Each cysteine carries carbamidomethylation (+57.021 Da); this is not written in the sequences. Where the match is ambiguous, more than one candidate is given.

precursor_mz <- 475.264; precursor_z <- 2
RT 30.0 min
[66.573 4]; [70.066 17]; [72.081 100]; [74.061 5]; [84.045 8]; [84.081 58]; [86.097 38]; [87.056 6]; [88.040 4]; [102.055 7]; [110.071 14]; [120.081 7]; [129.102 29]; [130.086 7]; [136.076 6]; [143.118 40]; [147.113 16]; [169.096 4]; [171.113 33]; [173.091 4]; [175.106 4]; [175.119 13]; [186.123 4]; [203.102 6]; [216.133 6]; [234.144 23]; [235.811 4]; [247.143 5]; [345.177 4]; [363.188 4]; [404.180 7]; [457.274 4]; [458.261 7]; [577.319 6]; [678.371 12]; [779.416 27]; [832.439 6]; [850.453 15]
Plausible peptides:
1. VATTTIQ(deam)SK	near certain
Bonds covered: 7 of 8
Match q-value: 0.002
Stretches of unproven order: T5-I6
Peak labels:
72.08: immonium V
84.08: immonium K-NH3
143.12: a2
86.10: immonium L/I
171.11: b2
129.10: y1-H2O
779.42: y7
234.14: y2
147.11: y1
850.45: y8
678.37: y6
130.09: y1-NH3
458.26: y4-H2O
832.44: y8-H2O
577.32: y5
216.13: y2-H2O
203.10: internal-TT
74.06: immonium T
363.19: y3
345.18: y3-H2O
173.09: internal-AT

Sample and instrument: Proteins were subjected to digestion with trypsin. Acquired on Q Exactive Plus.